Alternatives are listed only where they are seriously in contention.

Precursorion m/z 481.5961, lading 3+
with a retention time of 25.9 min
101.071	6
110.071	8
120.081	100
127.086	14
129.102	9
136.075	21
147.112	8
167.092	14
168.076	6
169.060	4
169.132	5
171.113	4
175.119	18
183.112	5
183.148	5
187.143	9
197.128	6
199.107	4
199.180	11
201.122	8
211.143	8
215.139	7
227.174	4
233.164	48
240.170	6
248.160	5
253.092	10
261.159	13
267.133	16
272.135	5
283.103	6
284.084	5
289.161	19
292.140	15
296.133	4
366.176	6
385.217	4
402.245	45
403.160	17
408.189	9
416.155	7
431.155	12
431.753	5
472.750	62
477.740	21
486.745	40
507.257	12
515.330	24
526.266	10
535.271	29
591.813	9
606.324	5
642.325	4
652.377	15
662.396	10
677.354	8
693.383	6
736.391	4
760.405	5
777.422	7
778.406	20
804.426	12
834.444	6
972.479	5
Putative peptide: FILPH(cam)TSTSGVAR (0.90)
Modified residues: carbamidomethylation on H5; Error: -0.9 ppm; Bonds covered: 7 of 12; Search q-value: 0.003; Order not fixed by the main ion series: F1-I2, S7-S9, G10-A12
Peaks accounted for:
110.071,imm H
120.081,imm F
171.113,VA internal
175.119,y1
183.148,LP-CO internal
199.180,IL-CO internal
211.143,LP internal
227.174,IL internal
233.164,a2
261.159,b2
292.140,PH(cam) internal
296.133,H(cam)T internal
385.217,y4-NH3
402.245,y4
477.740,y9-H2O(2+)
486.745,y9(2+)
526.266,y10-H2O(2+)
535.271,y10(2+)
591.813,y11(2+)
677.354,y7
778.406,y8
972.479,y9

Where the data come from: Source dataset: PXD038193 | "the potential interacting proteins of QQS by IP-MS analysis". Source species: Arabidopsis thaliana. Sample details: material: anthers; time: flower stage 12-15; genotype: QQS overexpression (35S:QQS-Flag); extract: anti-FLAG immunoprecipitation. Digestion enzyme: trypsin. Mass spectrometer: LTQ. Fragmentation method: HCD.